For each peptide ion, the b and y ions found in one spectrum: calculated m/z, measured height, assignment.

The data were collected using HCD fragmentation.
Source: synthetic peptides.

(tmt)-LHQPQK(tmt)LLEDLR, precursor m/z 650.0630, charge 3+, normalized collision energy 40
175.119	26	y1
240.660	1	b2^2
288.203	100	y2
304.690	3	b3^2
343.254	23	b1
403.230	3	y3
480.313	21	b2
532.273	2	y4
595.874	5	b6^2
608.372	17	b3
622.382	1	y8^2
645.357	2	y5
652.416	3	b7^2
670.909	8	y9^2
708.958	2	b8^2
734.938	2	y10^2
758.441	3	y6
773.479	2	b9^2
803.467	3	y11^2
830.993	10	b10^2
833.483	2	b5
887.535	2	b11^2
1115.699	1	y7
1340.810	9	y9

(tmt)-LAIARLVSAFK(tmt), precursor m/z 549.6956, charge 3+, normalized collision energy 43
262.176	9	y2^2
297.694	2	y3^2
343.254	64	b1
376.276	93	y1
377.760	100	b5^2
414.291	84	b2
434.303	11	b6^2
483.837	8	b7^2
523.344	71	y2
527.375	88	b3
560.856	8	y8^2
562.871	12	b9^2
594.381	39	y3
598.413	28	b4
617.398	9	y9^2
636.406	8	b10^2
652.916	36	y10^2
681.413	90	y4
754.514	3	b5
780.482	27	y5
867.598	1	b6
893.566	17	y6
966.666	2	b7
1053.698	2	b8
1124.735	3	b9
1271.804	1	b10

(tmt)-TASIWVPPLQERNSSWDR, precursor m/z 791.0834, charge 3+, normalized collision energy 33
175.119	100	y1
331.218	24	b1
402.255	19	b2
460.720	22	y7^2
476.225	4	y3
489.287	24	b3
525.242	3	y8^2
563.257	3	y4
589.271	3	y9^2
602.371	60	b4
650.289	3	y5
742.866	59	y12^2
764.332	6	y6
788.450	73	b5
792.400	35	y13^2
804.459	4	b12^2
885.440	25	y14^2
887.519	57	b6
941.982	8	y15^2
985.498	17	y16^2
1021.016	18	y17^2
1099.066	55	b17^2

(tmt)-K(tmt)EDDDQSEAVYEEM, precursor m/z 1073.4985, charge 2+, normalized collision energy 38
150.058	10	y1
279.101	2	y2
587.428	6	b1
638.825	30	b7^2
703.346	100	b8^2
716.471	3	b2
738.865	79	b9^2
788.399	14	b10^2
831.498	6	b3
869.930	1	b11^2
946.525	6	b4
1061.552	11	b5
1189.610	3	b6
1276.642	2	b7
1405.685	5	b8
1476.722	5	b9
1575.790	1	b10

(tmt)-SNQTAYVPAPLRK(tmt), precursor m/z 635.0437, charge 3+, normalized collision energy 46
266.692	2	y2^2
317.202	23	b1
371.760	7	y4^2
376.276	56	y1
431.245	28	b2
455.805	21	y6^2
505.340	3	y7^2
532.377	3	y2
559.304	48	b3
586.871	3	y8^2
622.390	4	y9^2
660.351	65	b4
731.389	100	b5
742.514	12	y4
813.551	6	y5
910.604	68	y6
993.520	13	b7
1009.672	12	y7
1172.735	10	y8
1243.772	10	y9
1344.820	6	y10

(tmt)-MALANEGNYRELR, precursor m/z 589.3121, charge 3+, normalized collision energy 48
175.119	64	y1
288.203	51	y2
361.211	54	b1
368.709	2	y5^2
417.246	14	y3
432.248	100	b2
454.241	6	y7^2
545.332	55	b3
616.369	21	b4
730.412	7	b5
859.455	1	b6
1030.519	2	b8

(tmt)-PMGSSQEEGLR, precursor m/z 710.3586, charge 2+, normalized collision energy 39
175.119	100	y1
288.203	4	y2
345.224	61	y3
458.263	23	b2
474.267	35	y4
515.285	13	b3
602.317	16	b4
603.310	10	y5
689.349	16	b5
731.368	5	y6
817.408	25	b6
818.400	9	y7
905.432	7	y8
946.450	34	b7
962.454	22	y9
1075.493	18	b8
1093.494	15	y10
1132.514	19	b9

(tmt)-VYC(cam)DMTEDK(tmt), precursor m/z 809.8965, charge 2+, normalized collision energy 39
329.239	74	b1
376.276	100	y1
491.303	22	y2
492.302	29	b2
620.345	14	y3
721.393	19	y4
767.360	23	b4
852.433	8	y5
898.400	12	b5
967.460	2	y6
999.448	7	b6
1127.491	10	y7
1128.490	11	b7
1243.517	19	b8
1290.554	19	y8

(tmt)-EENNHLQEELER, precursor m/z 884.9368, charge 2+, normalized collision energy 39
175.119	100	y1
304.162	20	y2
359.213	57	b1
417.246	38	y3
483.746	29	b6^2
488.255	43	b2
546.288	39	y4
547.775	32	b7^2
602.298	44	b3
612.296	22	b8^2
675.331	16	y5
676.818	33	b9^2
716.341	74	b4
803.389	40	y6
853.400	76	b5
916.473	37	y7
966.484	32	b6
1053.532	43	y8
1094.543	18	b7
1167.575	19	y9
1281.618	33	y10
1352.628	18	b9
1410.661	37	y11

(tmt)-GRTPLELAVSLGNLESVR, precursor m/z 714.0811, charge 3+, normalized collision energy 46
175.119	50	y1
222.150	7	b2^2
272.674	4	b3^2
274.187	7	y2
287.192	3	b1
361.219	31	y3
377.742	12	b5^2
442.264	100	b6^2
443.293	6	b2
490.262	7	y4
498.806	39	b7^2
534.324	49	b8^2
544.340	2	b3
583.858	13	b9^2
603.346	5	y5
627.374	17	b10^2
641.393	2	b4
712.427	7	b12^2
717.389	6	y6
754.477	4	b5
769.449	6	b13^2
774.410	24	y7
883.520	22	b6
887.495	10	y8
974.527	24	y9
996.604	3	b7
1067.641	7	b8
1073.595	8	y10
1144.632	7	y11
1166.709	2	b9
1257.716	4	y12

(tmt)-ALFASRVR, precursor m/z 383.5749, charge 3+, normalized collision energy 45
175.119	39	y1
274.187	11	y2
294.682	1	y5^2
301.207	100	b1
368.217	4	y6^2
414.291	45	b2
424.759	2	y7^2
517.320	1	y4
561.360	8	b3
588.358	4	y5
632.397	2	b4
735.426	2	y6

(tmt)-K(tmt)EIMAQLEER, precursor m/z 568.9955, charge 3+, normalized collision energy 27
175.119	44	y1
294.218	10	b1^2
304.162	100	y2
358.739	45	b2^2
415.281	24	b3^2
433.204	3	y3
480.801	26	b4^2
516.320	19	b5^2
546.288	6	y4
580.349	60	b6^2
636.891	35	b7^2
674.347	4	y5
701.412	84	b8^2
745.384	8	y6
765.934	20	b9^2
876.424	13	y7
989.508	6	y8
1118.551	4	y9

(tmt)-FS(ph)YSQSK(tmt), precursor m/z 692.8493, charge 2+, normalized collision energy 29
376.276	30	y1
377.239	61	b1
463.308	39	y2
544.237	35	b2
591.366	36	y3
678.398	70	y4
707.300	7	b3
794.332	5	b4
841.462	100	y5
922.391	7	b5
1008.460	6	y6

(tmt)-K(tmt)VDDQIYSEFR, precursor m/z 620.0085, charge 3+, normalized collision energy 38
175.119	31	y1
294.218	11	b1^2
322.187	64	y2
343.752	5	b2^2
401.265	44	b3^2
451.230	3	y3
458.779	100	b4^2
522.808	65	b5^2
538.262	9	y4
579.350	31	b6^2
587.428	3	b1
660.882	14	b7^2
701.325	17	y5
704.398	8	b8^2
768.919	6	b9^2
801.523	1	b3
814.409	6	y6
842.453	5	b10^2
916.550	5	b4
942.468	21	y7
1044.609	4	b5
1057.495	12	y8
1157.693	2	b6
1172.522	4	y9
1271.590	4	y10